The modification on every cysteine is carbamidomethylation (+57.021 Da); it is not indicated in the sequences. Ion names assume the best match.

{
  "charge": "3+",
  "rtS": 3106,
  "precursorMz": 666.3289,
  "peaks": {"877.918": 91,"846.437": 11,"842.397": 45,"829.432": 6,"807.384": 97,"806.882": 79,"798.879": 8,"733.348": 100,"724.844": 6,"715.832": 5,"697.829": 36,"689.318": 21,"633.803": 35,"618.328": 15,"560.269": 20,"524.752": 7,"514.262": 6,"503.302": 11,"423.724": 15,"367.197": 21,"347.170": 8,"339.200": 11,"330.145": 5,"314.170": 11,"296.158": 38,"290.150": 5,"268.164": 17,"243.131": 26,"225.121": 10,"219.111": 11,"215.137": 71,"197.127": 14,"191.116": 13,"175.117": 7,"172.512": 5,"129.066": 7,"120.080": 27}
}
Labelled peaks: [(120.080, "imm F"), (175.117, "y1"), (191.116, "int(AF-CO)"), (215.137, "a2"), (219.111, "int(AF)"), (225.121, "b2-H2O"), (243.131, "b2"), (290.150, "int(AAF)"), (296.158, "b3-H2O"), (314.170, "b3"), (347.170, "int(FAQ)"), (367.197, "b4-H2O"), (423.724, "y7^2"), (503.302, "y4"), (514.262, "b5-H2O"), (524.752, "y9^2"), (560.269, "y10^2"), (618.328, "y5"), (633.803, "y11^2"), (689.318, "y12-NH3^2"), (697.829, "y12^2"), (724.844, "y13-NH3^2"), (733.348, "y6"), (806.882, "y14^2"), (807.384, "y14^2+i"), (842.397, "y15^2"), (846.437, "y7"), (877.918, "y16^2")]
Peptide call: ELAAFAQFASDLDDATRR (prob. 99%)
Modified residues: none; Molecular formula: C86H133N25O30; Calculated mass: 1995.9650 Da; Precursor mass error: -0.1 ppm; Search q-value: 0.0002

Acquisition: Digested with trypsin. Instrument = Orbitrap Exploris 480; fragmentation = HCD.